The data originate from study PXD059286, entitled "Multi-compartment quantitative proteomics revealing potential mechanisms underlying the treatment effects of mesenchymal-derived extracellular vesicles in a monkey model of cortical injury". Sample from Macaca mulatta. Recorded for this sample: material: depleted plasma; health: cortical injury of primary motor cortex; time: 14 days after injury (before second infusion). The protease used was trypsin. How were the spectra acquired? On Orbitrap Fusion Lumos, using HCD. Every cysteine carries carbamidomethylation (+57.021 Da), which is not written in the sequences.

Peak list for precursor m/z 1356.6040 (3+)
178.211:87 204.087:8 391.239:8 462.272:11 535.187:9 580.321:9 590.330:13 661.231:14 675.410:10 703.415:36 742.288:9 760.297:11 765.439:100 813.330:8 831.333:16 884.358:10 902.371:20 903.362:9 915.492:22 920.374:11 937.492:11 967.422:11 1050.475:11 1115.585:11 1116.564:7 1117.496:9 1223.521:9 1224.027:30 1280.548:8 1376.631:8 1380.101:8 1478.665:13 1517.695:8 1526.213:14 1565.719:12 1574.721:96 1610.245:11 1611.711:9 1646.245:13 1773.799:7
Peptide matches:
* CSGTEGSVAAPPPVAQLPDAETPSEEDCMFGN(deam)GKGYRGK | 0.60
Measured neutral mass: 4066.790 Da
Assignments: 462.272 is PPPVA internal, 535.187 is b5+, 580.321 is y5+, 590.330 is PPPVAQ internal, 661.231 is b7-H2O+, 760.297 is b8-H2O+, 765.439 is y7+, 831.333 is b9-H2O+, 902.371 is b10-H2O+, 920.374 is b10+, 937.492 is y9+, 1117.496 is y20++, 1223.521 is y22++, 1517.695 is y28-NH3++, 1526.213 is y28++, 1565.719 is y29-H2O++, 1574.721 is y29++, 1610.245 is y30++